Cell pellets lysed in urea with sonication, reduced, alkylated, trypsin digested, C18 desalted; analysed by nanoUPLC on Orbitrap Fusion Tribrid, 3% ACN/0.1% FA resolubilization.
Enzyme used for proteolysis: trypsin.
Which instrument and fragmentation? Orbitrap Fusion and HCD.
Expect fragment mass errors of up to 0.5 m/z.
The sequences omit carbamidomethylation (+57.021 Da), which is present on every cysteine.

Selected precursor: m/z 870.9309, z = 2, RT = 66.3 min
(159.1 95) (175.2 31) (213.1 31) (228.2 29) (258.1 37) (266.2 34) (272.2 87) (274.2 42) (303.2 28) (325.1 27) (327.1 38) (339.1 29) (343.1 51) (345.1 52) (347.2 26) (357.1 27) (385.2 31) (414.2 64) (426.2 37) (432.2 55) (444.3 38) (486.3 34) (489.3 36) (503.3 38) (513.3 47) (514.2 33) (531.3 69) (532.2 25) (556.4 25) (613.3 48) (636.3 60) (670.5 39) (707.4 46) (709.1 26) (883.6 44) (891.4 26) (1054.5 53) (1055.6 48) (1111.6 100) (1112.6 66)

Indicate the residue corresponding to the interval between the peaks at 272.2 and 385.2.
Taking the difference yields 113.0, in agreement with leucine or isoleucine (L/I), residue mass 113.1.

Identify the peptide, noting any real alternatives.
WSSAVVGPNDDVEIPR - very high, 98%

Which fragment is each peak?
y10 = 1111.6, y2 = 272.2, b5 = 531.3, y10+i = 1112.6, b4-H2O = 414.2, b4 = 432.2, y9 = 1054.5, b3-H2O = 343.1, y5 = 613.3, b5-H2O = 513.3, b2 = 274.2, a5 = 503.3, y3 = 385.2, y1 = 175.2, b5+i = 532.2, y10^2 = 556.4

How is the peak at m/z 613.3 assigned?
At m/z 613.3 the ion is y5, which denotes the last 5 residues (VEIPR), charge 1+.

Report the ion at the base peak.
For m/z 1111.6, the assignment is y10: the last 10 residues (GPNDDVEIPR), charge 1+.

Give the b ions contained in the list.
b2, b4 and b5.